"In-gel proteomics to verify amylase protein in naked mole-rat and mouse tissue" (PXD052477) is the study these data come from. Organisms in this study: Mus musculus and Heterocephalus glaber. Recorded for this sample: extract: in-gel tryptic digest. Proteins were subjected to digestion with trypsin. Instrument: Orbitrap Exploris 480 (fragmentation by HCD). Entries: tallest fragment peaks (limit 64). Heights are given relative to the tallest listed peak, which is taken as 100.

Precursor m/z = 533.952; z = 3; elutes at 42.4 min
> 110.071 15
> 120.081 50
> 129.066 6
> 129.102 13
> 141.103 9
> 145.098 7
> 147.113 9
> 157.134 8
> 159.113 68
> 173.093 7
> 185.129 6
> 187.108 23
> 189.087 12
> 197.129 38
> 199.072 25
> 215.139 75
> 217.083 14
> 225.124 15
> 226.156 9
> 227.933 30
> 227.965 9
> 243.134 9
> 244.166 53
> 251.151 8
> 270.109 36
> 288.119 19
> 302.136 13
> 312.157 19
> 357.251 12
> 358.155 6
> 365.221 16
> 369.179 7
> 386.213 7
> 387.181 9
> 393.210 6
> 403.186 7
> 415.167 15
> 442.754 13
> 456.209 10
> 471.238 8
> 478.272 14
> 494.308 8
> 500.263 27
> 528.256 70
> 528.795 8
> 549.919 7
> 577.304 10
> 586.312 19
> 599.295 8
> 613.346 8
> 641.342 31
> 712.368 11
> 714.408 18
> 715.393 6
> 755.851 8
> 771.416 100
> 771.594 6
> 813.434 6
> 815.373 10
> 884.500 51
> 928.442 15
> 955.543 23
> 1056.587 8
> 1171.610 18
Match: ELSVDTALGGYHLPK (high, 99%)
Formula: C72H114N18O23; Calculated monoisotopic mass: 1598.8304 Da; Share of listed intensity explained: 64%; Backbone bonds with an ion: 10 of 14; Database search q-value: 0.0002; Observed mass: 1598.834 Da; Stretches of unproven order: E1-L2, S3-V4, G9-Y11
Labelled peaks: {"y7": 771.416, "a2": 215.139, "int(SV-CO)": 159.113, "y2": 244.166, "y8": 884.500, "int(DTA-H2O)": 270.109, "int(DT-H2O)": 199.072, "y9": 955.543, "int(SV)": 187.108, "b3-H2O": 312.157, "y11(2+)": 586.312, "int(DTA)": 288.119, "y11": 1171.610, "imm(H)": 110.071, "b2-H2O": 225.124, "int(DT)": 217.083, "y9(2+)": 478.272, "y1-H2O": 129.102, "y8(2+)": 442.754, "int(SVD)": 302.136, "int(DT-CO)": 189.087, "y3": 357.251, "y11-H2O(2+)": 577.304, "y1": 147.113, "b2": 243.134, "y2-H2O": 226.156, "int(AL-CO)": 157.134, "int(GYHL)": 471.238, "int(HL)": 251.151, "y10": 1056.587, "y4": 494.308, "y10(2+)": 528.795, "int(SVDT)": 403.186, "int(TA)": 173.093, "y7(2+)": 386.213, "int(TA-CO)": 145.098, "int(GYH)": 358.155, "int(AL)": 185.129}